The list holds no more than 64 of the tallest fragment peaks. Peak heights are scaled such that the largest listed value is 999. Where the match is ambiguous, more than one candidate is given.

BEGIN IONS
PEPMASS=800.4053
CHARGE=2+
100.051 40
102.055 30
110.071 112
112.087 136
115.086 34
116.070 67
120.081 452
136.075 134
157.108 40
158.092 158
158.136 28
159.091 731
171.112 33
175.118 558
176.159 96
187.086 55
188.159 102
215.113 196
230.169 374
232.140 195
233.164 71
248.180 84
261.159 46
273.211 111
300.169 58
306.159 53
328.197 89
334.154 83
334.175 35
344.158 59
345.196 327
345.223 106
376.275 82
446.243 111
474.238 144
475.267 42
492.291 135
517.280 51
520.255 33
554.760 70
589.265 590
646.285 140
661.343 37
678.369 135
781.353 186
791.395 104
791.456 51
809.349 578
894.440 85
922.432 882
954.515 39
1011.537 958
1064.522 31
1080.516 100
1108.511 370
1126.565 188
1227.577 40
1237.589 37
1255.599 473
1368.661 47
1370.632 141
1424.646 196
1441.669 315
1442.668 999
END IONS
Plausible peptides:
  [TMT6plex]-DEDGYLWFIGR	0.99
Calculated mass: 1598.7932 Da; Error: +1.8 ppm; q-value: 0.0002; Residues the ladder does not order: none
Assignments:
imm. E: 102.055
imm. R-NH3: 112.087
imm. F: 120.081
imm. Y: 136.075
y1-H2O: 157.108
y1-NH3: 158.092
imm. W: 159.091
int. IG: 171.112
y1: 175.118
y2-NH3: 215.113
tag ion: 230.169
y2: 232.140
int. FI-CO: 233.164
int. FI: 261.159
int. LW: 300.169
int. WF-CO: 306.159
y3-NH3: 328.197
int. WF: 334.154
int. GYL: 334.175
b1: 345.196
y3: 345.223
a2: 446.243
b2: 474.238
y4-NH3: 475.267
y4: 492.291
int. GYLW: 520.255
b3: 589.265
b4: 646.285
y5-NH3: 661.343
y5: 678.369
a5: 781.353
p-H2O^2: 791.395
y6: 791.456
b5: 809.349
a6: 894.440
b6: 922.432
y7: 954.515
y8: 1011.537
a7: 1080.516
b7: 1108.511
y9: 1126.565
b9: 1368.661

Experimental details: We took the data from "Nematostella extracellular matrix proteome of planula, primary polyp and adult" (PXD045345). Species of origin: Nematostella vectensis. Conditions of this sample: material: decellularized mesoglea (extracellular matrix). The digesting enzyme was trypsin. The instrument used was Q Exactive.